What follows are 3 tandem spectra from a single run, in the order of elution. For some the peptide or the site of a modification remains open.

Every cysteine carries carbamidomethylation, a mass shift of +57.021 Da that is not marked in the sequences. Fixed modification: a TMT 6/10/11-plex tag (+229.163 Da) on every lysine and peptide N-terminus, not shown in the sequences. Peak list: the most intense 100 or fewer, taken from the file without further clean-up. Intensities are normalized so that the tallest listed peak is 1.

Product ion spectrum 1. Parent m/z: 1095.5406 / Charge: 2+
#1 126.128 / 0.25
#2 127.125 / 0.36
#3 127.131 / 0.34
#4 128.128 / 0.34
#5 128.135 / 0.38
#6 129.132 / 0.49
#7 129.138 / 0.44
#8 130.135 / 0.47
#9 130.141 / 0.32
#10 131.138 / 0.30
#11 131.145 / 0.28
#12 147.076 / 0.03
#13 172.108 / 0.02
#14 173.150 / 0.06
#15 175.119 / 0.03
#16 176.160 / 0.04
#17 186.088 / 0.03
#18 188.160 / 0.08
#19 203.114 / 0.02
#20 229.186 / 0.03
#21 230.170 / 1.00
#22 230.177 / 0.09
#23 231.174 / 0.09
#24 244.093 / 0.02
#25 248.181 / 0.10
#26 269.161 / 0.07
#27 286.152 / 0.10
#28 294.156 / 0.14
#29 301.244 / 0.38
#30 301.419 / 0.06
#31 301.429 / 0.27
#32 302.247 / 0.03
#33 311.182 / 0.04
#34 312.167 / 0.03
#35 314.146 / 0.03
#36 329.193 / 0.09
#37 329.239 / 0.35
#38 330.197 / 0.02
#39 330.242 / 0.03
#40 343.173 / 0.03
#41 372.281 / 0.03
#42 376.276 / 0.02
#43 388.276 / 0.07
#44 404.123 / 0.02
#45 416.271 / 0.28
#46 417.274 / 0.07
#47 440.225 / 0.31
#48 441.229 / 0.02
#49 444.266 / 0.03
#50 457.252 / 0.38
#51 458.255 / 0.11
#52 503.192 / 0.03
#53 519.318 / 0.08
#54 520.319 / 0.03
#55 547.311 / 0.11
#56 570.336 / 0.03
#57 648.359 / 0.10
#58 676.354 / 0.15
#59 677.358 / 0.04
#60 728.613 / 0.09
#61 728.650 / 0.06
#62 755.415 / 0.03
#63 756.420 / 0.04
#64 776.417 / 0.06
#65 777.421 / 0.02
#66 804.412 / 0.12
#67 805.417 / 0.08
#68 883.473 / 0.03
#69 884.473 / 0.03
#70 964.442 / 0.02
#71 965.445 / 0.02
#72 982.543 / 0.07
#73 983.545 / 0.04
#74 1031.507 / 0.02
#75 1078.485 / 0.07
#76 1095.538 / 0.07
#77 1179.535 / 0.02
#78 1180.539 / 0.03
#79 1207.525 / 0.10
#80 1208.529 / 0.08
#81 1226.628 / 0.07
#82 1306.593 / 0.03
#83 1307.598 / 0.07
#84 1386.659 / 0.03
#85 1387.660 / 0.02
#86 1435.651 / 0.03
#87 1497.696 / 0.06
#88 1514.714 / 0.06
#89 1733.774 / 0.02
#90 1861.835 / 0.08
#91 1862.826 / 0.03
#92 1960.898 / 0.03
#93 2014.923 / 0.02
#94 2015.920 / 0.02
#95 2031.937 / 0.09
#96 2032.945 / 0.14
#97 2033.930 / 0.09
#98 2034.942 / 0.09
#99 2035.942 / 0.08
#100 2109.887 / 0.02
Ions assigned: reporter = 126.128, reporter = 127.125, reporter = 127.131, reporter = 128.128, reporter = 128.135, reporter = 129.132, reporter = 129.138, reporter = 130.135, reporter = 130.141, reporter = 131.138, reporter = 131.145, y1 = 147.076, QG internal = 186.088, tag ion = 230.170, tag ion isotope = 231.174, GGE internal = 244.093, y2-NH3 = 286.152, a1 = 301.244, a1 isotope = 302.247, PGR internal = 311.182, QGQ internal = 314.146, b1 = 329.239, b1 isotope = 330.242, y3-NH3 = 343.173, a2 = 388.276, CGGE internal = 404.123, b2 = 416.271, b2 isotope = 417.274, y4-NH3 = 440.225, y4-NH3 isotope = 441.229, y4 = 457.252, y4 isotope = 458.255, a3 = 519.318, a3 isotope = 520.319, b3 = 547.311, y5 = 570.336, a4 = 648.359, b4 = 676.354, b4 isotope = 677.358, y7 = 755.415, y7 isotope = 756.420, a5 = 776.417, a5 isotope = 777.421, b5 = 804.412, b5 isotope = 805.417, y8 = 883.473, y8 isotope = 884.473, b6 = 964.442, b6 isotope = 965.445, y9 = 982.543, y9 isotope = 983.545, b8 = 1078.485, a9 = 1179.535, a9 isotope = 1180.539, b9 = 1207.525, b9 isotope = 1208.529, b10 = 1306.593, b10 isotope = 1307.598
Shortlist:
- VSMEQCGGEVQGQIPGRQ as its M+1 isotope	fairly confident
- VSMEQCGGEVQ[Deamidated]GQIPGRQ	doubtful
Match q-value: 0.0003
Organism: Mus musculus

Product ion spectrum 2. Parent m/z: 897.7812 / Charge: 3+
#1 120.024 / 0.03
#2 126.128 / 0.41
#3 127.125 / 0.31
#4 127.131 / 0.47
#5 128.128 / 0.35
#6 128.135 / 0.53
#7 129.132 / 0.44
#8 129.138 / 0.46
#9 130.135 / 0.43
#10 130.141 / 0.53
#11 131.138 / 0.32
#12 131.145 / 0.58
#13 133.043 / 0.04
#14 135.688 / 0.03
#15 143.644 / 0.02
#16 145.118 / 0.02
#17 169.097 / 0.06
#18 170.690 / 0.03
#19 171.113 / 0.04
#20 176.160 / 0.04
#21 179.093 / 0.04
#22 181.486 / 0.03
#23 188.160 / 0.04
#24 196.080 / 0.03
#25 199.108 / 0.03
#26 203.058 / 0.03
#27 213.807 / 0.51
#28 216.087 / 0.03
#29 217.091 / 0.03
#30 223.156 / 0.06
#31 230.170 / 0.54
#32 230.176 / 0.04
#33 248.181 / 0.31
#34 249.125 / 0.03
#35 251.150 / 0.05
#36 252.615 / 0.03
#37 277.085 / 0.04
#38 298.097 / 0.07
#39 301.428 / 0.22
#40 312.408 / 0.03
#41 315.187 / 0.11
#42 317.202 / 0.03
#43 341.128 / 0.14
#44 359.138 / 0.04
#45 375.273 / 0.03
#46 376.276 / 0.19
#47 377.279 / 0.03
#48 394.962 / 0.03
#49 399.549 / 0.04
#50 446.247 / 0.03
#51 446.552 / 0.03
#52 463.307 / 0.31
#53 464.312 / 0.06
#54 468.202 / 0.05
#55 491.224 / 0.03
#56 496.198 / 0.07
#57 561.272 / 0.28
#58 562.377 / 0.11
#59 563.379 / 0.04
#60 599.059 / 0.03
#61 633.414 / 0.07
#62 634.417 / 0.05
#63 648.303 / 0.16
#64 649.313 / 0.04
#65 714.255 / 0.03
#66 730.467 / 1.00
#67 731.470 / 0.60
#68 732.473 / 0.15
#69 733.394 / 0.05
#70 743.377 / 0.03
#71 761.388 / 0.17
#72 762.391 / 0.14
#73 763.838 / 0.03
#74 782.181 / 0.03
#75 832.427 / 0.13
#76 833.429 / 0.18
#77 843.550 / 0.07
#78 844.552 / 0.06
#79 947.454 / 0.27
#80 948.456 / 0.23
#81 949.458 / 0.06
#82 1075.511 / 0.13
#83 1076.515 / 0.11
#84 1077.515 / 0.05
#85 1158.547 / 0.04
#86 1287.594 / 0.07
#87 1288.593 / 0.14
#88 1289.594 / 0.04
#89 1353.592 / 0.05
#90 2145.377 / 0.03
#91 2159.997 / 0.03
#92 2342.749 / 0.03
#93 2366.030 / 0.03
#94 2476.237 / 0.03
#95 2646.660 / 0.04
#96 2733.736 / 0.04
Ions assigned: reporter = 126.128, reporter = 127.125, reporter = 127.131, reporter = 128.128, reporter = 128.135, reporter = 129.132, reporter = 129.138, reporter = 130.135, reporter = 130.141, reporter = 131.138, reporter = 131.145, C(cam) immonium = 133.043, PA internal = 169.097, AV internal = 171.113, PT internal = 199.108, HL-CO internal = 223.156, tag ion = 230.170, HL internal = 251.150, M[Oxidation]E internal = 277.085, CH internal = 298.097, b1 = 317.202, PTC-H2O internal = 341.128, PTC internal = 359.138, y1 = 376.276, y1 isotope = 377.279, b2 = 446.247, y2 = 463.307, y2 isotope = 464.312, PTCH internal = 496.198, b3 = 561.272, y3 = 562.377, y3 isotope = 563.379, y4 = 633.414, y4 isotope = 634.417, b4 = 648.303, b4 isotope = 649.313, y5 = 730.467, y5 isotope = 731.470, y5 2nd isotope = 732.473, a5 = 733.394, b5-H2O = 743.377, b5 = 761.388, b5 isotope = 762.391, b6 = 832.427, b6 isotope = 833.429, y6 = 843.550, y6 isotope = 844.552, b7 = 947.454, b7 isotope = 948.456, b7 2nd isotope = 949.458, b8 = 1075.511, b8 isotope = 1076.515, b8 2nd isotope = 1077.515, b9-CH4SO = 1158.547, b10-CH4SO = 1287.594, b10-CH4SO isotope = 1288.593, b10-CH4SO 2nd isotope = 1289.594
Shortlist:
- SEDSLADQM[Oxidation]EPTCHLPAVSK as its M+2 isotope	leaning
- SEDSLADQMEP[Oxidation]TCHLPAVSK as its M+2 isotope	doubtful
Organism: Mus musculus

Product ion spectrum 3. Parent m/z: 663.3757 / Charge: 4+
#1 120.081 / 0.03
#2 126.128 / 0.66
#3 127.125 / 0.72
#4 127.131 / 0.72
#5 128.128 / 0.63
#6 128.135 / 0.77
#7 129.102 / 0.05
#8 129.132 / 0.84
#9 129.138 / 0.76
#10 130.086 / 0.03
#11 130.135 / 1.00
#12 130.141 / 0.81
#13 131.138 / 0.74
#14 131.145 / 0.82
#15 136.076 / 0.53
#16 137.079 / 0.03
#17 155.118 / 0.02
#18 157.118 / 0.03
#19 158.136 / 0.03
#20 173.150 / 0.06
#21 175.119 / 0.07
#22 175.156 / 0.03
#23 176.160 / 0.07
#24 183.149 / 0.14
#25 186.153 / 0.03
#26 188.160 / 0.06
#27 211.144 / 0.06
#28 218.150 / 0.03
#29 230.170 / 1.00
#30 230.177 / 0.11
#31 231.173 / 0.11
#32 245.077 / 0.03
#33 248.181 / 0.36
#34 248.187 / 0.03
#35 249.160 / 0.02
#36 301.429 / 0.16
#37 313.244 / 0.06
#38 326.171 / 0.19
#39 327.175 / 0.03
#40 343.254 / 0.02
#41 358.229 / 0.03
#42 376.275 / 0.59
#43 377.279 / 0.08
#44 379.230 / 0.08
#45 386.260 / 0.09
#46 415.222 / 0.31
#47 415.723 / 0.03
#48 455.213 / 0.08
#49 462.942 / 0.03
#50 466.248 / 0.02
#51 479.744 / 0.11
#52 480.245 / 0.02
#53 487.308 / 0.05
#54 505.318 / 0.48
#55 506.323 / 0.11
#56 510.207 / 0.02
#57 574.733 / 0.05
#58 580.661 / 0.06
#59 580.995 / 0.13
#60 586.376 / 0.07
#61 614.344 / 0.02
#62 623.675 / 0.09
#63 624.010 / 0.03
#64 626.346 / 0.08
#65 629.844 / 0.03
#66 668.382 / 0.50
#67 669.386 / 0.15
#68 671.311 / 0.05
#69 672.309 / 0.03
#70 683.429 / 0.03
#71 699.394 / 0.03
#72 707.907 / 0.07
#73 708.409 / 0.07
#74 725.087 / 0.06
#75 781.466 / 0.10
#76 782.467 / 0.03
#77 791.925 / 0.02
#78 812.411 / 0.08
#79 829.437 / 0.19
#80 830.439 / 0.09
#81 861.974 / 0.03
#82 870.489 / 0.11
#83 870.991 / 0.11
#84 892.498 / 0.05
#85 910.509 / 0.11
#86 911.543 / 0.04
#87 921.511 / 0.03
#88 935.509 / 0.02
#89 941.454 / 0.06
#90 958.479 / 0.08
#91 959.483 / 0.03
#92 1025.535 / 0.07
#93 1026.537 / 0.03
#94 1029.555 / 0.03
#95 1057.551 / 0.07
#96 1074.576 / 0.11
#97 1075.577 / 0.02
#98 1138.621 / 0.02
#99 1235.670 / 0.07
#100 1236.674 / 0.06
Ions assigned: reporter = 126.128, reporter = 127.125, reporter = 127.131, reporter = 128.128, reporter = 128.135, reporter = 129.132, reporter = 129.138, reporter = 130.135, reporter = 130.141, reporter = 131.138, reporter = 131.145, Y immonium = 136.076, Y immonium isotope = 137.079, PL-CO internal = 183.149, PL internal = 211.144, tag ion = 230.170, tag ion isotope = 231.173, DE internal = 245.077, PLD internal = 326.171, PLD internal isotope = 327.175, b1 = 358.229, y1 = 376.275, y1 isotope = 377.279, b5 2+ = 415.222, b5 2+ isotope = 415.723, PLDE internal = 455.213, b6 2+ = 479.744, b6 2+ isotope = 480.245, y2-H2O = 487.308, y2 = 505.318, y2 isotope = 506.323, b11 3+ = 580.661, b11 3+ isotope = 580.995, EVK internal = 586.376, b12 3+ = 623.675, b12 3+ isotope = 624.010, b3-NH3 = 626.346, y3 = 668.382, y3 isotope = 669.386, EVKP internal = 683.429, b8-NH3 2+ = 699.394, b8 2+ = 707.907, b8 2+ isotope = 708.409, y4 = 781.466, y4 isotope = 782.467, b5-NH3 = 812.411, b5 = 829.437, b5 isotope = 830.439, b11-NH3 2+ = 861.974, b11 2+ = 870.489, b11 2+ isotope = 870.991, y5-H2O = 892.498, y5 = 910.509, b6-NH3 = 941.454, b6 = 958.479, b6 isotope = 959.483, y6 = 1025.535, y6 isotope = 1026.537, a7 = 1029.555, b7 = 1057.551, y7 = 1138.621, y8 = 1235.670, y8 isotope = 1236.674
Shortlist:
- QREADEVKPLDELYEK as its M+1 isotope	confident
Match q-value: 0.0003
Organism: Mus musculus

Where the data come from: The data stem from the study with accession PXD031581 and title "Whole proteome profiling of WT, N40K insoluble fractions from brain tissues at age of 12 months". Organism of origin: Mus musculus. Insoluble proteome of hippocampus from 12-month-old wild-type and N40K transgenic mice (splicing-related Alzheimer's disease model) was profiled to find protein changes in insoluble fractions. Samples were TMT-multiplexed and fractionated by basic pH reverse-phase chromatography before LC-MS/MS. Conditions of this sample: run type: fraction series; material: hippocampus; time: 12 months of age; extract: RIPA-insoluble fraction (8 M urea, 2% SDS); tmt mix: wild type and N40K transgenic; fraction: 32. Proteins were subjected to digestion with trypsin. Recorded with HCD fragmentation (instrument: Q Exactive HF).